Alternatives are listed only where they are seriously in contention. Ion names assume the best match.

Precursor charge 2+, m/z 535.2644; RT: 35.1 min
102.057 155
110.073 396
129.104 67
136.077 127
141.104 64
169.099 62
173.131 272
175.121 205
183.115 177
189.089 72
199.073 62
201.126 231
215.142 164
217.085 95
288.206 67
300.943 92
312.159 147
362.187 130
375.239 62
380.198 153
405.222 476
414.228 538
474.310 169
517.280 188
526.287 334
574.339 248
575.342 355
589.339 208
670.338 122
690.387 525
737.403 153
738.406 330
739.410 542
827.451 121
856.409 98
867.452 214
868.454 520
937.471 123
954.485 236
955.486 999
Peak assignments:
175.121 → y1
670.338 → y5
856.409 → y7
102.057 → imm. E
136.077 → imm. Y
Plausible peptides:
- VNGEYFNAR (90%)
Modifications: none; Molecular formula: C47H68N14O15; Calculated mass: 1068.4989 Da; Error: +14.4 ppm; Bonds covered: 3 of 8; Neutral mass: 1068.514 Da; Order taken from the database: V1-N2, G3-E4, Y5-A8

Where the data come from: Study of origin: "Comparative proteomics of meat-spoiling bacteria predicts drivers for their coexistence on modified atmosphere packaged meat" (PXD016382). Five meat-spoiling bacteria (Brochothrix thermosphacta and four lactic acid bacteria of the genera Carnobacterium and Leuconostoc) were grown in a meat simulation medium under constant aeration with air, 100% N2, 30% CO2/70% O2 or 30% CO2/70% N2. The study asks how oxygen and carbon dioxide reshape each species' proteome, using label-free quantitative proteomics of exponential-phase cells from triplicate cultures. The proteins had been digested by trypsin. Fragmentation was carried out by HCD, with Q Exactive HF-X as the instrument.